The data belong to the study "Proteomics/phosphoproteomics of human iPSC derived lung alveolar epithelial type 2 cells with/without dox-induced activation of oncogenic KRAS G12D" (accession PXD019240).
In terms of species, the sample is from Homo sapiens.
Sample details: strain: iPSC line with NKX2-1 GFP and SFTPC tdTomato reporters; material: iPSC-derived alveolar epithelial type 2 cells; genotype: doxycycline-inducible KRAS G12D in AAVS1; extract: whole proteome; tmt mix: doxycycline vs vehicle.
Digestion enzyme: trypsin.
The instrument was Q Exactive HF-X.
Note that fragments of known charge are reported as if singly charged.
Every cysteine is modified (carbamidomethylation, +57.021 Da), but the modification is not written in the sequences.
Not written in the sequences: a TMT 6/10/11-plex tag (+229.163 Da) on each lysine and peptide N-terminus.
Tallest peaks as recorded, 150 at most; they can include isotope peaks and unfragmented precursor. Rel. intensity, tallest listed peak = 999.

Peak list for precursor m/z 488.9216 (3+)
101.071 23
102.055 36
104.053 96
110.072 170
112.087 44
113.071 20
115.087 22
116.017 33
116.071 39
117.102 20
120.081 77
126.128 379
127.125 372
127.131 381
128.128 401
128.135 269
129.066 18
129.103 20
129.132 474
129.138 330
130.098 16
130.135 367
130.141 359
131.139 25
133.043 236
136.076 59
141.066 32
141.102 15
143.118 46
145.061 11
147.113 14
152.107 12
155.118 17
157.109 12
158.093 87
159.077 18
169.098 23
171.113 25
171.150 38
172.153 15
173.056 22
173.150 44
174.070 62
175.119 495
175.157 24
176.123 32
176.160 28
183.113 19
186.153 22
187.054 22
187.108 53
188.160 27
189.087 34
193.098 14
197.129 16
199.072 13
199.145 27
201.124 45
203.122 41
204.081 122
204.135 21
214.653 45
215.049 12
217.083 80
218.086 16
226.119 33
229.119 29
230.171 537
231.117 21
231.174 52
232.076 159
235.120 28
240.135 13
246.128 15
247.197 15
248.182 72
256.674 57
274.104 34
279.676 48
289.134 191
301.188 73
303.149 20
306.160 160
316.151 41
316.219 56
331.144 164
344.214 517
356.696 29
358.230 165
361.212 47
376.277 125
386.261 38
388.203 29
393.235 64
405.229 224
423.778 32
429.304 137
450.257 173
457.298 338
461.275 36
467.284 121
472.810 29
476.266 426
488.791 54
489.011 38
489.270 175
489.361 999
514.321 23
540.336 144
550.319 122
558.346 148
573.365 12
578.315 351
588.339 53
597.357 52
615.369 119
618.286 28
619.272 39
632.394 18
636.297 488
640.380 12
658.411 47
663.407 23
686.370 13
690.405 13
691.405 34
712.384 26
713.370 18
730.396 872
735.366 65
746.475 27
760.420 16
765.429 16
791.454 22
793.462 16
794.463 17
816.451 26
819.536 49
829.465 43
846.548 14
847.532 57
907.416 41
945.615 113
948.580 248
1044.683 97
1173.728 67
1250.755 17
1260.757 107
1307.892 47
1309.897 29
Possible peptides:
  NLTGDVCAVMR - 99%
Explained intensity: 64%
From protein: SWI/SNF complex subunit SMARCC1 (SMARCC1, Q92922)
Residues whose order the peaks leave open: none
Assigned peaks: y1 (175.119), y2 (306.160), y3 (405.229), y4 (476.266), y5 (636.297), y6 (735.366), y8 (907.416), b1 (344.214), b2 (457.298), b3 (558.346), b4 (615.369), b5 (730.396), b6 (829.465), y1-H2O (157.109), y1-NH3 (158.093), y2-NH3 (289.134), y3-NH3 (388.203), y5-NH3 (619.272), b3-H2O (540.336), b4-H2O (597.357), b5-H2O (712.384), b5-NH3 (713.370), a1 (316.219), a2 (429.304), int TG-H2O (141.066), int AV-CO (143.118), int GD-CO (145.061), int TG (159.077), int AV (171.113), int GD (173.056), int VM-CO (203.122), int CA-CO (204.081), int VM (231.117), int CA (232.076), int TGD (274.104), int VCA (331.144), M immonium (104.053), R-NH3 immonium (112.087), C(cam) immonium (133.043), cleaved tag (230.171), reporter (126.128), reporter (127.125), reporter (127.131), reporter (128.128), reporter (128.135), reporter (129.132), reporter (129.138), reporter (130.135), reporter (130.141), reporter (131.139), y1 iso1 (176.123), cleaved tag iso1 (231.174)